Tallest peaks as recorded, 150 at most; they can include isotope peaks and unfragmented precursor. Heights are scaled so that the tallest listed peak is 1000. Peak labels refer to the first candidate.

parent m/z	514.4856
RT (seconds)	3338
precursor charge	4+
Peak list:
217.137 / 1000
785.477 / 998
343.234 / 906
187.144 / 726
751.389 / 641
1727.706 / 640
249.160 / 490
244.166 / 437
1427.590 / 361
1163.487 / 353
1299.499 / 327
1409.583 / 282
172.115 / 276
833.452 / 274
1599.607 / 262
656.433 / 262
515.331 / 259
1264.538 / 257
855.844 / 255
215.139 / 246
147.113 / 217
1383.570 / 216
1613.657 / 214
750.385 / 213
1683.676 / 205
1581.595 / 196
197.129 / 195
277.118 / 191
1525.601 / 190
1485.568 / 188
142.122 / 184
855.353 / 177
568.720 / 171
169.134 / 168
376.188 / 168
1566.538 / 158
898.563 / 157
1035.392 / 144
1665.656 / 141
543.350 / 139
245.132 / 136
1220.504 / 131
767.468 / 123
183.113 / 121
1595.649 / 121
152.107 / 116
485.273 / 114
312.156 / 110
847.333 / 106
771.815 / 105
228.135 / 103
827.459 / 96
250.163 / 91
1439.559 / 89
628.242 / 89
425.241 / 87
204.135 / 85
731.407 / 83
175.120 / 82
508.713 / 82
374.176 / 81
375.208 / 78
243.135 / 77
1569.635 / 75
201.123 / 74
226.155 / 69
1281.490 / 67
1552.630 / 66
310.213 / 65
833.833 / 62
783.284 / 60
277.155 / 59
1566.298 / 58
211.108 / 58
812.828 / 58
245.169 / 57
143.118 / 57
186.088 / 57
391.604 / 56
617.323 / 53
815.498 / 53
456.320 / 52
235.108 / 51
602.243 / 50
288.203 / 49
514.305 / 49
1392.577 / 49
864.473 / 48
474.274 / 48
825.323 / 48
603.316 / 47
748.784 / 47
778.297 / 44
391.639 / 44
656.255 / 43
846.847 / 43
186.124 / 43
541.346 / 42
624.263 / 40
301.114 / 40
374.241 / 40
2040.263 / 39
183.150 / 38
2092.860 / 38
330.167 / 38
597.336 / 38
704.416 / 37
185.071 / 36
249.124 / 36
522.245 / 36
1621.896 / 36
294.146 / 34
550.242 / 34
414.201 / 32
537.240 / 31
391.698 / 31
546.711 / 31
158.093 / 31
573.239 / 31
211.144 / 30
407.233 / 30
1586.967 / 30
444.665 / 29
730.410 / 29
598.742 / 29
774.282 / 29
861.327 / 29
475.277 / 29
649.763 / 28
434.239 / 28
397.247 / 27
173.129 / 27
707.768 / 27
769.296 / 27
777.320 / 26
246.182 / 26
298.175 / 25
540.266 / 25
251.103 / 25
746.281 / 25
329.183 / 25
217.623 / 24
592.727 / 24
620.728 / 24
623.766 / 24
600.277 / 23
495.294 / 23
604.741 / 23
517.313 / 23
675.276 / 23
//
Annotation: no ion series assigned
Putative IDs: no confident match

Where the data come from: Recorded for this sample: organism: Treponema phagedenis; material: cell pellet. Proteins were digested with trypsin. The instrument was Q Exactive.